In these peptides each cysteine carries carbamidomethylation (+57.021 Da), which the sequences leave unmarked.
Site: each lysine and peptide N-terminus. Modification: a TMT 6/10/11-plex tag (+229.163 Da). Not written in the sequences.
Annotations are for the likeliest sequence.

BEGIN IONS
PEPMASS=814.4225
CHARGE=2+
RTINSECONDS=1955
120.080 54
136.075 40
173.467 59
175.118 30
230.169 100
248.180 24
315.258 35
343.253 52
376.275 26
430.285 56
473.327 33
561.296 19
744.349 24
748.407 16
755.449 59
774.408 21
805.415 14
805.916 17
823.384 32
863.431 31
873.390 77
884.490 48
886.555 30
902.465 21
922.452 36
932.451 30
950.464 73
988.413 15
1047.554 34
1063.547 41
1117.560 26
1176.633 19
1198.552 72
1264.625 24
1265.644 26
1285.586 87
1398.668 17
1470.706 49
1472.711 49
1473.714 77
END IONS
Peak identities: 120.080 (imm(F)); 136.075 (imm(Y)); 175.118 (y1); 230.169 (whole tag); 315.258 (a1); 343.253 (b1); 430.285 (b2); 744.349 (y6); 755.449 (b5); 805.415 (parent-H2O^2); 805.916 (parent-H2O^2 M+1); 873.390 (y7); 884.490 (b6); 988.413 (y8); 1047.554 (b7); 1198.552 (y10); 1285.586 (y11)
Suggested sequence: LSPLDEYFAMGR
Assignment confidence: 99%
PTMs: only the fixed ones | Formula: C71[13C]4H115N16[15N]O21S | Calculated mass: 1626.8279 Da | Precursor mass error: +1.6 ppm | Share of listed intensity explained: 51% | Cleavages seen: 7 of 11 | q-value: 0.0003 | Protein: 5-methyltetrahydropteroyltriglutamate--homocysteine S-methyltransferase (CTHT_0023250, G0S4R4) | Position in protein: 88-99 | Protein's organism: Chaetomium thermophilum

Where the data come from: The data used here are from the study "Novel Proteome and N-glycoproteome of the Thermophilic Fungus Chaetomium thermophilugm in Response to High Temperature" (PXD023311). Taxonomy: Thermochaetoides thermophila. Sample details: strain: CGMCC 3.17990; material: mycelium; medium: CCM medium; time: 3 days growth; temperature: 30, 50 and 55 °C mixed in one TMT set; fraction: 12. Proteolysis: trypsin. Setup: Q Exactive Plus, HCD.